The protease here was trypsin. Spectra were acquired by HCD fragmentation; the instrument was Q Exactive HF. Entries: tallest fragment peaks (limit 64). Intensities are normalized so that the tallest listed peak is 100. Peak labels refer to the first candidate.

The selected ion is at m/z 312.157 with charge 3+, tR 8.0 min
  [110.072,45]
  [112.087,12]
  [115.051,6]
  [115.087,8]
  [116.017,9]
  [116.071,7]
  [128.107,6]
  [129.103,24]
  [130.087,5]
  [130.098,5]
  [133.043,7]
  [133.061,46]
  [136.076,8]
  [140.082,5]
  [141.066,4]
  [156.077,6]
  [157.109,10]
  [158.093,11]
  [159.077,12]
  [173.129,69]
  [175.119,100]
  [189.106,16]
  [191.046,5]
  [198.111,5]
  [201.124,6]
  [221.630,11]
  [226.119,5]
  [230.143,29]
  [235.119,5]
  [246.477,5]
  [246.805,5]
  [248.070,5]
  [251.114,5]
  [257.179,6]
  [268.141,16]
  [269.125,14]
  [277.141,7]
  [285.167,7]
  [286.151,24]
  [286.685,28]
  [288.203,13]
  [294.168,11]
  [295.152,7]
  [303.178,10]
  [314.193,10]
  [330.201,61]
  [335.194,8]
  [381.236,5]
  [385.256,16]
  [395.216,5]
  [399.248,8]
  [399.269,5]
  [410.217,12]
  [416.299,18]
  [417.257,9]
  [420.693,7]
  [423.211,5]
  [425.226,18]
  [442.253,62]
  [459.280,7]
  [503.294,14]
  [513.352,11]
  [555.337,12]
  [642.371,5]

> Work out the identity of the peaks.
immonium R-NH3 (112.087), immonium C(cam) (133.043), y1-H2O (157.109), y1-NH3 (158.093), y1 (175.119), y3-NH3++ (221.630), y3++ (230.143), a2 (248.070), y4++ (286.685), y2-NH3 (314.193), y5++ (330.201), y6++ (410.217), y3-NH3 (442.253), y3 (459.280), y4-NH3 (555.337), y5-NH3 (642.371)

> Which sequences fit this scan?
DC(cam)SIQRR
Posterior probability: 0.99

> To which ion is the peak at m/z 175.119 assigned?
Peak at m/z 175.119, assigned y1: the last residue (R), charge 1+.

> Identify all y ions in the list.
y1, y3, y4, y5 and y6.

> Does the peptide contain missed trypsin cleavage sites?
n = 1; after R6.

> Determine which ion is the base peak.
The ion at m/z 175.119 is y1, corresponding to the last residue (R), charge 1+.